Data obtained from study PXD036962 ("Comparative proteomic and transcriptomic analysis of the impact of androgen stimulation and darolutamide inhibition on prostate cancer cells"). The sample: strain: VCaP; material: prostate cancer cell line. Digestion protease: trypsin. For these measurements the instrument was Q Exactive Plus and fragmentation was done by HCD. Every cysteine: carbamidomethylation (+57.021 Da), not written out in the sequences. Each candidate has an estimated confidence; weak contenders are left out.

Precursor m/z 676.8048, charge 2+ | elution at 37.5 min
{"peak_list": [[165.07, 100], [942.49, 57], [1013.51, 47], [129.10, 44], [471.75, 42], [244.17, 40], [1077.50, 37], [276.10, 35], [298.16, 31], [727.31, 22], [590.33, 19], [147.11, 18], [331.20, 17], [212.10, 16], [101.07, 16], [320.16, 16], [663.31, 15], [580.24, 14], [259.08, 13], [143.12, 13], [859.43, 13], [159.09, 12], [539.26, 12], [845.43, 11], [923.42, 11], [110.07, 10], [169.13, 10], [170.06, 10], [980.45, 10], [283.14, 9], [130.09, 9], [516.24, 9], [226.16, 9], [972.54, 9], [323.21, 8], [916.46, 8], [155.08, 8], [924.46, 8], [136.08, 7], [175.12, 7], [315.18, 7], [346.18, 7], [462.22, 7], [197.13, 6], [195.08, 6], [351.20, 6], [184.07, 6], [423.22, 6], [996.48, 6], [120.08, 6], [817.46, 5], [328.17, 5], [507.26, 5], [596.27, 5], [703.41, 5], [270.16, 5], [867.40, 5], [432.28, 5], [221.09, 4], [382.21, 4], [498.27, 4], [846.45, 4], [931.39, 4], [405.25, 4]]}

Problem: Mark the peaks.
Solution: y1 147.11, y5 580.24, y6 727.31, y8 923.42, y8²⁺ 462.22, y9 980.45, y10 1077.50, y10²⁺ 539.26, b2 276.10, y1-H2O 129.10, y1-NH3 130.09, y5-CH4SO 516.24, y6-CH4SO 663.31, y8-CH4SO 859.43, y9-CH4SO 916.46, y10-CH4SO 1013.51, y10-CH4SO²⁺ 507.26, b2-CH4SO 212.10, b2-NH3 259.08, internal QPG 283.14, internal PGPV 351.20, internal PGPVF 498.27, imm. Q 101.07, imm. F 120.08

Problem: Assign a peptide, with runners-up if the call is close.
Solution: M[+15.9949]QPGPVFGNM[+15.9949]DK
Estimated confidence: near certain, 99%
Other possibilities: none close

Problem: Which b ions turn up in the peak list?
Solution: b2.

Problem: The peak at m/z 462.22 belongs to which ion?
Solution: The peak at m/z 462.22 is assigned to y8²⁺, which represents the last 8 residues (PVFGNMDK), charge 2+.

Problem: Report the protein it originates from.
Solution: VIP36-like protein (LMAN2L, Q9H0V9), residues 139 to 150.